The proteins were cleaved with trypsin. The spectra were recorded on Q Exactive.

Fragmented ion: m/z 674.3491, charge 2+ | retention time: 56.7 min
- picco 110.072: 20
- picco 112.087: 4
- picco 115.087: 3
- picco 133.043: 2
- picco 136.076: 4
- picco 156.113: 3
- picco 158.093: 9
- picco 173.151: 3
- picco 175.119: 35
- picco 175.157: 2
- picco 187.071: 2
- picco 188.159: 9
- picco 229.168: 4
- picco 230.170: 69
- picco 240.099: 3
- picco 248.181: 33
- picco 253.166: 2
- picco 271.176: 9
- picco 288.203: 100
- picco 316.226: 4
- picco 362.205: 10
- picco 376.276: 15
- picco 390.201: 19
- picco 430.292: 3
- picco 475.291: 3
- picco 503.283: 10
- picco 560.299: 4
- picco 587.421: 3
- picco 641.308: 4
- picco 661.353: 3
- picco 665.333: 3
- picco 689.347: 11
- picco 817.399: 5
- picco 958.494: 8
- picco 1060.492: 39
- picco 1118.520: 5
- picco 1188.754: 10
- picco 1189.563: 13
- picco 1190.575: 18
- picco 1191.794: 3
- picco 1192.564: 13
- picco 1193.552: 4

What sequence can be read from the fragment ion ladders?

The precursor is at m/z 674.3491, its charge is 2+, and its neutral mass is 1346.684 Da.

The y-ion series, read from the C-terminus, with a start of 19.018 (water plus a proton):
y1 175.119: +156.101 = R
y2 288.203: +113.084 = L/I
y? 958.494: +670.291 = a gap (residues unknown)
What remains between the final y ion and the whole peptide (MH+)? 389.20 = C(+57.02) with the terminal +229.16

b fragments, read from the N-terminus, starting with one proton (1.007):
b1 390.201: +389.194 = C(+57.02) with the terminal +229.16
b2 503.283: +113.082 = L/I
b3 560.299: +57.016 = G
b4 689.347: +129.048 = E
b5 817.399: +128.052 = Q
b7 1060.492: +243.093 = a mass that would fit D + Q, or E + N, or G + W
(MH+ - H2O) less the final b ion: 269.19 = a mass that would fit L/I + R

That gives (+229.16)-C(+57.02)LGEQ<gap 243.093>LR; these steps do not settle the rest. I and L are not distinguished.

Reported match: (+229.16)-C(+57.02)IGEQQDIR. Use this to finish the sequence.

QD weighs 243.086, for the gap of 243.093.
Whole peptide: calculated 1346.682 Da, measured 1346.684.

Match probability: 0.99
Fragment annotation: R-17 immonium 112.09 | C(cam) immonium 133.04 | y1-17 158.09 | y1 175.12 | GE internal 187.07 | cleaved tag 230.17 | y2-17 271.18 | y2 288.20 | a1 362.21 | b1 390.20 | a2 475.29 | b2 503.28 | b3 560.30 | a4 661.35 | b4 689.35 | b5 817.40 | y8 958.49 | b7 1060.49